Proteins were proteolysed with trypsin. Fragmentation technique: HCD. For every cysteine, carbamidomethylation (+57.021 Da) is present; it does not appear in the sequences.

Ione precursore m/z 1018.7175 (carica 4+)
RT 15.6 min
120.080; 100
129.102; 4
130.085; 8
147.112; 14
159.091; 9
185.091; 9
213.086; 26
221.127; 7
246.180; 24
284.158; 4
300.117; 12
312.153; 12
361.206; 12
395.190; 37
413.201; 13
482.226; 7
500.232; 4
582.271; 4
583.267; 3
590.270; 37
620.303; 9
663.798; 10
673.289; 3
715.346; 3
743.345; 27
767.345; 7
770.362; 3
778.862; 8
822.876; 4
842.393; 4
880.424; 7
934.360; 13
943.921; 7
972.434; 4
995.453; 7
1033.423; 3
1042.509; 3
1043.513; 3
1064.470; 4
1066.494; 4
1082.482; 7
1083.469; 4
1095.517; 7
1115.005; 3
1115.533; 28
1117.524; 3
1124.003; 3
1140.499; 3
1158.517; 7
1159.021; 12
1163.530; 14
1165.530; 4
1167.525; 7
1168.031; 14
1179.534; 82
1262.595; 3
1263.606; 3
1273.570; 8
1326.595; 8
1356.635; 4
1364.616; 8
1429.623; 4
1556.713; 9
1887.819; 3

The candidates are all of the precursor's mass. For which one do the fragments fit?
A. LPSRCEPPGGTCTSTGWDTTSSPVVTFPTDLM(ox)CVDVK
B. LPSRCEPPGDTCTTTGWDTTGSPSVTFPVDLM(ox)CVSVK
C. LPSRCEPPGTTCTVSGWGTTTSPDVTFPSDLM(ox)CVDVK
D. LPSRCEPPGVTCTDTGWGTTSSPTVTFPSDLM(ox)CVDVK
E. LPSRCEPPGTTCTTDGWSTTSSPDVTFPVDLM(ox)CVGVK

Chosen: C (LPSRCEPPGTTCTVSGWGTTTSPDVTFPSDLM(ox)CVDVK).

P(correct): 0.99
Fragment annotation: 120.080: imm. F, 1179.534: y10, 590.270: y10++, 1115.533: y10-CH4SO, 743.345: b6, 213.086: PD internal, 246.180: y2, 1168.031: b22++ iso1, 147.112: y1, 413.201: PDVT internal, 1159.021: b22-NH3++, 361.206: y3, 300.117: SPD internal, 312.153: PDV internal, 663.798: y11++, 159.091: imm. W, 185.091: PS internal, 1556.713: b14, 620.303: y5, 1364.616: b26-H2O++, 130.085: y1-NH3, 1273.570: b24++, 778.862: b14++, 1326.595: y11, 1082.482: y9, 767.345: y6, 1158.517: b22-H2O++, 943.921: b17++, 880.424: y7, 995.453: y8, 1167.525: b22++, 1095.517: b10, 129.102: y1-H2O, 1064.470: y9-H2O, 972.434: b18++, 1429.623: y26-H2O++, 1263.606: y11-CH4SO iso1, 1124.003: b21++, 1115.005: b21-H2O++, 1262.595: y11-CH4SO, 1887.819: y34++